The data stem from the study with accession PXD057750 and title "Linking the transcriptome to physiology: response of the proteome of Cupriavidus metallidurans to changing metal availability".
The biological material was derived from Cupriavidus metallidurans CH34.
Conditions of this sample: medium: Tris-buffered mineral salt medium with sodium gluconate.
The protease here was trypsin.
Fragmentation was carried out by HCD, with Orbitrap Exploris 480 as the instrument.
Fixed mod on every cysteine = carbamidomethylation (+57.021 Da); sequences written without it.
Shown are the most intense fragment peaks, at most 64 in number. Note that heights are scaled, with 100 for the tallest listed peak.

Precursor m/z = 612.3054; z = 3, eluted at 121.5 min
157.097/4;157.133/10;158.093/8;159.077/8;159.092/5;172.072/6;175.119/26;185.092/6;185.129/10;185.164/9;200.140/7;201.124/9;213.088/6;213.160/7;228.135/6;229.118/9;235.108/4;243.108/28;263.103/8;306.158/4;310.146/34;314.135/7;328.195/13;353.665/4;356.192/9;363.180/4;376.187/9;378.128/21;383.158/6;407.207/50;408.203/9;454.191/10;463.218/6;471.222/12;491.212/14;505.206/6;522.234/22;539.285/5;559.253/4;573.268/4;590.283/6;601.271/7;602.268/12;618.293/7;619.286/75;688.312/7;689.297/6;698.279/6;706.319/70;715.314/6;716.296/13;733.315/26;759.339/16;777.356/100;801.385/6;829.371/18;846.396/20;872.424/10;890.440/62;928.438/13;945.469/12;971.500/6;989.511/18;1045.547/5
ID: AGNLDFDIVIASPDTMR
ID confidence: 99%
Alternatives: none found
PTMs: none
Monoisotopic mass: 1833.8931 Da
Mass error: +0.7 ppm
Matched intensity: 88%
Bonds covered: 14 of 16
Protein match: Large ribosomal subunit protein uL1 (rplA, Q1LI17)
Order taken from the database: A1-N3
Ions assigned:
m/z 157.097: internal-SP-CO
m/z 157.133: internal-IA-CO
m/z 158.093: y1-NH3
m/z 159.077: internal-AS
m/z 172.072: internal-GN
m/z 175.119: y1
m/z 185.092: internal-SP
m/z 185.129: internal-IA
m/z 185.164: internal-IV-CO
m/z 200.140: internal-NL-CO
m/z 201.124: internal-LD-CO
m/z 213.088: internal-PD
m/z 213.160: internal-IV
m/z 228.135: internal-NL
m/z 229.118: internal-LD
m/z 235.108: internal-DF-CO
m/z 243.108: b3
m/z 263.103: internal-DF
m/z 306.158: y2
m/z 310.146: y5++
m/z 314.135: internal-PDT
m/z 353.665: y6++
m/z 356.192: b4
m/z 376.187: internal-LDF
m/z 378.128: internal-DFD
m/z 407.207: y3
m/z 454.191: b5-NH3
m/z 471.222: b5
m/z 491.212: internal-LDFD
m/z 505.206: y4-NH3
m/z 522.234: y4
m/z 618.293: b6
m/z 619.286: y5
m/z 688.312: y6-H2O
m/z 689.297: y6-NH3
m/z 706.319: y6
m/z 733.315: b7
m/z 759.339: y7-H2O
m/z 777.356: y7
m/z 829.371: b8-NH3
m/z 846.396: b8
m/z 872.424: y8-H2O
m/z 890.440: y8
m/z 928.438: b9-NH3
m/z 945.469: b9
m/z 971.500: y9-H2O
m/z 989.511: y9